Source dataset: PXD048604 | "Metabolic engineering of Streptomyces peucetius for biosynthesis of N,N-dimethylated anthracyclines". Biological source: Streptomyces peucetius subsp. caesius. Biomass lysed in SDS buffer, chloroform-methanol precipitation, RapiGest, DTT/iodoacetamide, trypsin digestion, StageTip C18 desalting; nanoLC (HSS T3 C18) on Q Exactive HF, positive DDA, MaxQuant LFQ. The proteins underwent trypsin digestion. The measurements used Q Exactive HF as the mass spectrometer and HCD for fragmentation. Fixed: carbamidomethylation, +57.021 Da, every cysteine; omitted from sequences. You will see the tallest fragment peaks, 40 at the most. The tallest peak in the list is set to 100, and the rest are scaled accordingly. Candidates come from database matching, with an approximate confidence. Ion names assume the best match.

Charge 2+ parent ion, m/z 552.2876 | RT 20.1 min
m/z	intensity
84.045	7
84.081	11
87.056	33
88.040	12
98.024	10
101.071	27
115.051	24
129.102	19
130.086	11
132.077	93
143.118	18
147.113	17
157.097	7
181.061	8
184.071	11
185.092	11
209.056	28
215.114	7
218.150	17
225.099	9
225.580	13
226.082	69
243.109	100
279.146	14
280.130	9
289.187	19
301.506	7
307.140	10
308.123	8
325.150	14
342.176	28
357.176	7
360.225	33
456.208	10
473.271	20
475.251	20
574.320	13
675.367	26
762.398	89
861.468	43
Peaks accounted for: 147.113 y1 +K; 218.150 y2 +A; 289.187 y3 +A; 360.225 y4 +A; 475.251 y5 +D; 574.320 y6 +V; 675.367 y7 +T; 762.398 y8 +S; 861.468 y9 +V; 243.109 b2 +NQ; 342.176 b3 +V; 129.102 y1-H2O; 130.086 y1-NH3; 225.099 b2-H2O; 226.082 b2-NH3; 325.150 b3-NH3; 87.056 a1; 215.114 a2; 357.176 int. VDAA; 84.045 Q-NH3 immonium; 84.081 K-NH3 immonium; 88.040 D immonium; 101.071 Q immonium
Proposed sequence: NQVSTVDAAAK, confident
Modified residues: none | Calculated monoisotopic mass: 1102.5619 Da | Residues the ladder does not order: N1-Q2